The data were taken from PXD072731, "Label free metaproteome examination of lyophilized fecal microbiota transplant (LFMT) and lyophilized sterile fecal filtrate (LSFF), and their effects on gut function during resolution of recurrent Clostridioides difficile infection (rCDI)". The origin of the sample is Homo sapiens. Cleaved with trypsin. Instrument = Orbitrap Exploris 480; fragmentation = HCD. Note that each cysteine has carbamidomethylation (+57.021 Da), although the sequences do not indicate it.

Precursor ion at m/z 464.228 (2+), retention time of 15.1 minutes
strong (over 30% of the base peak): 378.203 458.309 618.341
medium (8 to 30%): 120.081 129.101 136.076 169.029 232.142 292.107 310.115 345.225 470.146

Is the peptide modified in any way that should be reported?
Modifications to report: none.

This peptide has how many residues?
Peptide length = 8 residues.

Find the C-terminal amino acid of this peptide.
Arginine [R].

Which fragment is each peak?
y2 +GR (232.142), y3 +I (345.225), y4 +I (458.309), y5 +C (618.341), y6^2 +H (378.203), b3 +GDH (310.115), b4 +C (470.146), b3-H2O (292.107)

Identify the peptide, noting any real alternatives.
1. GDHCIIGR - secure

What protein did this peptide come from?
Superoxide dismutase [Cu-Zn] (SOD1, P00441), residues 109 to 116.

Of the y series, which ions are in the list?
y2, y3, y4, y5 and y6.

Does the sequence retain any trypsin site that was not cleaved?
Count: 0.

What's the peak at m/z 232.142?
m/z 232.142 is identified as y2, representing the last 2 residues (GR), charge 1+.